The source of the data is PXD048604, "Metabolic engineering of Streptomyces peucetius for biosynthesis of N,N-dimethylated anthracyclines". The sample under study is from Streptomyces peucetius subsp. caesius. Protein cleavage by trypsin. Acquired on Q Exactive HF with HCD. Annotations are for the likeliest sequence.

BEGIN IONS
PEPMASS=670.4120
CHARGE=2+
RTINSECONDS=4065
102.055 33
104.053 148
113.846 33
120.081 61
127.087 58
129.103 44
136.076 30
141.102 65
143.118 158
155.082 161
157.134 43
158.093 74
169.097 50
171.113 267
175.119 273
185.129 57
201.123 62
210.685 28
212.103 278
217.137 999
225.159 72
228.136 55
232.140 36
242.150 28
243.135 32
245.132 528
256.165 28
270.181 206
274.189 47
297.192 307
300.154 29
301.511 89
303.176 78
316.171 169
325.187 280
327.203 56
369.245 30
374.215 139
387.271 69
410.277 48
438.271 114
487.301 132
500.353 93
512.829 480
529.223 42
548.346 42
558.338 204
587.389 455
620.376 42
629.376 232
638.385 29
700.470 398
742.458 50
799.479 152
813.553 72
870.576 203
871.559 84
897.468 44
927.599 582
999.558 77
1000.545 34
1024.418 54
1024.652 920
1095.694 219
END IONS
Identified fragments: 104.053 -> immonium M | 127.087 -> int(PG-CO) | 141.102 -> int(AP-CO) | 155.082 -> int(PG) | 157.134 -> int(LA-CO) | 158.093 -> y1-NH3 | 169.097 -> int(AP) | 175.119 -> y1 | 185.129 -> int(LA) | 201.123 -> int(LS) | 212.103 -> int(PGG) | 217.137 -> a2 | 228.136 -> int(GGL) | 245.132 -> b2 | 274.189 -> y2 | 316.171 -> b3 | 325.187 -> int(PGGL) | 387.271 -> y3 | 438.271 -> int(PGGLL) | 500.353 -> y4 | 512.829 -> y10 2+ | 548.346 -> y11 2+ | 587.389 -> y5 | 700.470 -> y6 | 813.553 -> y7 | 870.576 -> y8 | 927.599 -> y9 | 1024.652 -> y10 | 1095.694 -> y11
Best hit: MLAPGGLLSLLVR [99%]
Modifications: none
Mass error: +2.8 ppm
Matched intensity: 70%
Bonds covered: 11 of 12
Protein: Methyltransferase domain-containing protein (OGH68_09530, A0ABY6IHG2)
Protein positions: 123-135
Organism: Streptomyces peucetius
Observed mass: 1338.809 Da
Probable second peptide in the scan: AVVVGGDLADLEAGLAALAAGR, charge 3, m/z 670.38; its peaks: 171.113 -> b2 | 232.140 -> y2 | 270.181 -> b3 | 303.176 -> y3 | 374.215 -> y4 | 487.301 -> y5 | 558.338 -> y6 | 629.376 -> y7 | 742.458 -> y8 | 799.479 -> y9 | 897.468 -> b10 | 999.558 -> y11